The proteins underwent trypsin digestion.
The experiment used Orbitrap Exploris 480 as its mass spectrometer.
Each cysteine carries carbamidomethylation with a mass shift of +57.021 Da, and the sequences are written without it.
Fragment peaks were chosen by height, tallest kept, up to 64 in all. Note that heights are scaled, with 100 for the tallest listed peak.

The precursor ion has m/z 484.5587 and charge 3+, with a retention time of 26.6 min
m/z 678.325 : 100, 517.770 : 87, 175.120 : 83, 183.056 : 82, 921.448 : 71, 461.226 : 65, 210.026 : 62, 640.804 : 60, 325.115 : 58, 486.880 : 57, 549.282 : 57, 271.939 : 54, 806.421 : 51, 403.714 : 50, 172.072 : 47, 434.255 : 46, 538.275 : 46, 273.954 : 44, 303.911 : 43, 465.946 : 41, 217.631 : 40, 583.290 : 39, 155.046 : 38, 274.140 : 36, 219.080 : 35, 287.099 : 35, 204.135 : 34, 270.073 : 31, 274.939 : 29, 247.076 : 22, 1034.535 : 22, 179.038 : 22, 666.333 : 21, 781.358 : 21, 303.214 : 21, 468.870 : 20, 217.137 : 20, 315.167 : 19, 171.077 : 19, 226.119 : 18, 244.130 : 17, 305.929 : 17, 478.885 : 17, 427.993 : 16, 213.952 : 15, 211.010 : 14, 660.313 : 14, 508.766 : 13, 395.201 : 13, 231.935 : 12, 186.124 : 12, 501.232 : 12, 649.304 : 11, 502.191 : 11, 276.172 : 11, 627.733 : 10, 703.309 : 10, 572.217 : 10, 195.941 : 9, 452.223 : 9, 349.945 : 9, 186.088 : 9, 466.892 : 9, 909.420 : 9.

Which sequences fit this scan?
GNDMLDKEDMKR
Match probability: 99%

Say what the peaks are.
155.046 b2-NH3 | 172.072 b2 | 175.120 y1 | 217.631 y3(2+) | 219.080 internal-DM-CO | 244.130 internal-DK | 247.076 internal-DM | 270.073 b3-NH3 | 287.099 b3 | 303.214 y2 | 395.201 y6-NH3(2+) | 403.714 y6(2+) | 434.255 y3 | 452.223 y7-H2O(2+) | 461.226 y7(2+) | 478.885 prec-NH3(3+) | 508.766 y8-H2O(2+) | 517.770 y8(2+) | 549.282 y4 | 583.290 y9(2+) | 640.804 y10(2+) | 660.313 y5-H2O | 678.325 y5 | 806.421 y6 | 921.448 y7 | 1034.535 y8

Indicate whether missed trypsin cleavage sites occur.
Missed cleavage count: 2; located after K7 and K11.

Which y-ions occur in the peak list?
y1, y2, y3, y4, y5, y6, y7, y8, y9 and y10.

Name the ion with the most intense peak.
What appears at m/z 678.325 is y5, namely the last 5 residues (EDMKR), charge 1+.